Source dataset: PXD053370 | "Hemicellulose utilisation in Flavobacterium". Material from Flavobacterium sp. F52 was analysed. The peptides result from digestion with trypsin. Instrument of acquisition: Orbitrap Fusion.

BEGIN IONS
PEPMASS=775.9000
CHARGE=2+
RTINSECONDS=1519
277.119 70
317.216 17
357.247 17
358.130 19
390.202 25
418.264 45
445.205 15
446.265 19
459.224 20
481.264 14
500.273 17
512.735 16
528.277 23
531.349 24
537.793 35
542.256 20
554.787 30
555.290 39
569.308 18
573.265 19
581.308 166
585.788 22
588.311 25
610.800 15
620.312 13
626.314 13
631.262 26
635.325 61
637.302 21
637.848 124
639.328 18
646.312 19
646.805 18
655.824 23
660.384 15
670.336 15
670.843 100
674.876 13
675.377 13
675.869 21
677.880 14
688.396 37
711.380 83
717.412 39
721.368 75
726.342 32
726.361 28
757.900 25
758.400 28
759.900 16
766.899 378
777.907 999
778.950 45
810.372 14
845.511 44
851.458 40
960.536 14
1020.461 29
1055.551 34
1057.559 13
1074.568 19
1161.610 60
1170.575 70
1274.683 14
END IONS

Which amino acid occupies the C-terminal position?
The residue is lysine (K).

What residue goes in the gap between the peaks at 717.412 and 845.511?
gap=128.099; residue=lysine (K); residue mass=128.095

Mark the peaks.
y3: 317.22
y4: 418.26
y5: 531.35
y6: 660.38
y7: 717.41
y8: 845.51
y9: 960.54
y10: 1074.57
y10++: 537.79
y11: 1161.61
y11++: 581.31
y12: 1274.68
y12++: 637.85
y13++: 711.38
b2: 277.12
b3: 390.20
b9: 1020.46
b12++: 646.31
y10-NH3: 1057.56
b4-H2O: 459.22
b5-H2O: 573.27
b12-H2O++: 637.30
p-H2O++: 766.90
int. SNDK: 445.21

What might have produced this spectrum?
EFISNDKGELTGLK 90%

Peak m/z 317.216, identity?
The signal at m/z 317.216 corresponds to y3, namely the last 3 residues (GLK), charge 1+.